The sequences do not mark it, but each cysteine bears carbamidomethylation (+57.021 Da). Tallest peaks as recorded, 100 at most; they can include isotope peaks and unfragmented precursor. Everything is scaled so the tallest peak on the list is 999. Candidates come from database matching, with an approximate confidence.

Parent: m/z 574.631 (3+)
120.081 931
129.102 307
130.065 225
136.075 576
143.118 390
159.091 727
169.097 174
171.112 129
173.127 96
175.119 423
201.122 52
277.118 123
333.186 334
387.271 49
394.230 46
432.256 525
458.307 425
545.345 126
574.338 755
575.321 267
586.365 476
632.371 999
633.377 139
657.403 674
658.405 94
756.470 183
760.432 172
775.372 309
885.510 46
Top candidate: AVFEVCMEVAQAIVR - 0.99
PTMs: only the fixed ones
Molecular formula: C75H124N20O22S2
Calculated mass: 1720.8640 Da
Share of listed intensity explained: 40%
Cleavages seen: 8 of 14
Protein's organism: Pseudomonas putida
Precursor neutral mass: 1720.871 Da
Matched peaks: immonium F (120.081); y6 (657.403); y5 (586.365); y4 (458.307); y1 (175.119); a2 (143.118); y7 (756.470); b2 (171.112); internal-FE (277.118); y6 13C (658.405); y3 (387.271); y8 (885.510)

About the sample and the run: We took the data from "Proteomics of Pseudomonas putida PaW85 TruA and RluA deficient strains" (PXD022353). Derived from Pseudomonas putida KT2440. Proteins were digested with trypsin. Instrument for these spectra: LTQ Orbitrap XL.